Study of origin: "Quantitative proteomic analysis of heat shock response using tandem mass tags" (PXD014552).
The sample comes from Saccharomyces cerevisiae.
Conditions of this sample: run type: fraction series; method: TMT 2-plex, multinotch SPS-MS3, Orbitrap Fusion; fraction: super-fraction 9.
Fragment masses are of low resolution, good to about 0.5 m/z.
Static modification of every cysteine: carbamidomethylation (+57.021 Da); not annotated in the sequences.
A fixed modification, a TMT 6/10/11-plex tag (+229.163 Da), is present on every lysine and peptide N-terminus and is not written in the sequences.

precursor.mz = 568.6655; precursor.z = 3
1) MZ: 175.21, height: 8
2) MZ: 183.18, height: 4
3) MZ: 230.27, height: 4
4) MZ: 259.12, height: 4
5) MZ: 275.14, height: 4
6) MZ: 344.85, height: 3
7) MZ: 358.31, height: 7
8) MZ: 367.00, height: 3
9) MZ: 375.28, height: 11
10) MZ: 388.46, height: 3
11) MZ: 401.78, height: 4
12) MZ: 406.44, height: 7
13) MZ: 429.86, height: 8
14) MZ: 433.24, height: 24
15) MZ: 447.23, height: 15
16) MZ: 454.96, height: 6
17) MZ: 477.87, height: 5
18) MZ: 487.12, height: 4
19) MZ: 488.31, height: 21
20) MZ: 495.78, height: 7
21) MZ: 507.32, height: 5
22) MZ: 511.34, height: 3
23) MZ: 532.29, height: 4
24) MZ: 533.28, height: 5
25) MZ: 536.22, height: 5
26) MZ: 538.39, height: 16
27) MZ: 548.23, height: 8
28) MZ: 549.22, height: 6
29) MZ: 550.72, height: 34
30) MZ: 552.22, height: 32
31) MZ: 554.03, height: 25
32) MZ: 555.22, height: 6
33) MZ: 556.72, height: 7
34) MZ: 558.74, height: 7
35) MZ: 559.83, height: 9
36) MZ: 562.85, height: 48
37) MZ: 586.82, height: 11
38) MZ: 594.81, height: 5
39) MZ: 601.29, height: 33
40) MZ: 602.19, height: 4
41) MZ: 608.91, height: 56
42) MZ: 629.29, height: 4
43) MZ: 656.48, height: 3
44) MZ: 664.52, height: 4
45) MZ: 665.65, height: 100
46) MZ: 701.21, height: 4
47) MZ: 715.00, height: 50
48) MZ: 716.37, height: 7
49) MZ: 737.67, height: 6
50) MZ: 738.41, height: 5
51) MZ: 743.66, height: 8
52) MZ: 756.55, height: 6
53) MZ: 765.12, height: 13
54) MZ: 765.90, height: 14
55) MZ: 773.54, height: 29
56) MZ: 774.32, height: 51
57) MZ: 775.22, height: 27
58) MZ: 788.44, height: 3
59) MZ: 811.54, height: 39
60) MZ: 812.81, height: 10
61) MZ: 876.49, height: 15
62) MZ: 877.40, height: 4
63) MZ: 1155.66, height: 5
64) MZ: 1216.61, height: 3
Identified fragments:
y1 175.21
y2-NH3 259.12
b2++ 275.14
y3 375.28
y7++ 406.44
b5++ 447.23
y4 488.31
b6++ 495.78
b2-NH3 532.29
b7++ 552.22
parent-H2O+++ 562.85
y5 601.29
y5 isotope 602.19
b8++ 608.91
b3-NH3 629.29
b9++ 665.65
b10++ 715.00
b4-NH3 716.37
b11++ 765.90
y7 811.54
b5-NH3 876.49
b5-NH3 isotope 877.40
y10 1155.66
b8 1216.61
Ranking:
1. YRPSCPIILVTR: confident
Molecular formula: C74[13C]4H131N20[15N]O19S
Explained intensity: 55%
Bonds covered: 8 of 11
From protein: Pyruvate kinase 2 (PYK2, P52489)
Position in protein: 416-427
Residues the ladder does not order: Y1-R2, P3-C5